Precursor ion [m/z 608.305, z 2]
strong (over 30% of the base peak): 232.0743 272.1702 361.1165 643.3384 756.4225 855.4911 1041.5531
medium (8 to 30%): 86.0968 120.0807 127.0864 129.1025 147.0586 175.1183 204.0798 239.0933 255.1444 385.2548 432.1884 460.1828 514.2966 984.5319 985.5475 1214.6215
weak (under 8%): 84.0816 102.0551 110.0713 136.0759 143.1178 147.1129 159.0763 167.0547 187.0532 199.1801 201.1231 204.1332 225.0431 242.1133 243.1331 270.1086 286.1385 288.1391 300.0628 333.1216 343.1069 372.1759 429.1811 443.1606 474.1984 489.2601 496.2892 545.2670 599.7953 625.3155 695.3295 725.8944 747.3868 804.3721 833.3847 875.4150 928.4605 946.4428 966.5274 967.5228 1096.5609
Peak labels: 175.1183 y(1) +R, 272.1702 y(2) +P, 385.2548 y(3) +I, 514.2966 y(4) +E, 643.3384 y(5) +E, 756.4225 y(6) +L, 855.4911 y(7) +V, 984.5319 y(8) +E, 1041.5531 y(9) +G, 232.0743 b(2) +(carb)-MG, 361.1165 b(3) +E, 460.1828 b(4) +V, 255.1444 y(2)-NH3, 496.2892 y(4)-H2O, 966.5274 y(8)-H2O, 343.1069 b(3)-H2O, 147.0586 a(1), 204.0798 a(2), 333.1216 a(3), 432.1884 a(4), 599.7953 precursor-NH3++, 243.1331 int(LE), 286.1385 int(GEV), 372.1759 int(LEE), 86.0968 Imm-L/I, 102.0551 Imm-E, 967.5228 y(8)-H2O isotope
Top candidate: (carb)-MGEVLEEIPR (high, 85%)
Mods: carbamylation on the N-terminus
Molecular formula: C51H86N14O18S
Monoisotopic mass: 1214.5965 Da
Share of listed intensity explained: 79%
Bonds covered: 9 of 9
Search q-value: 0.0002
Observed mass: 1214.595 Da
Residues whose order the peaks leave open: none

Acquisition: The biological source of the sample is Pseudomonas aeruginosa BWHPSA046. Conditions of this sample: strain: PAO1; material: total cell lysate; extract: streptavidin enrichment of desthiobiotin-clicked proteins. Cleavage enzyme: trypsin. Instrument = Q Exactive Plus. Charge deconvolution was applied to those fragments whose charge was readable.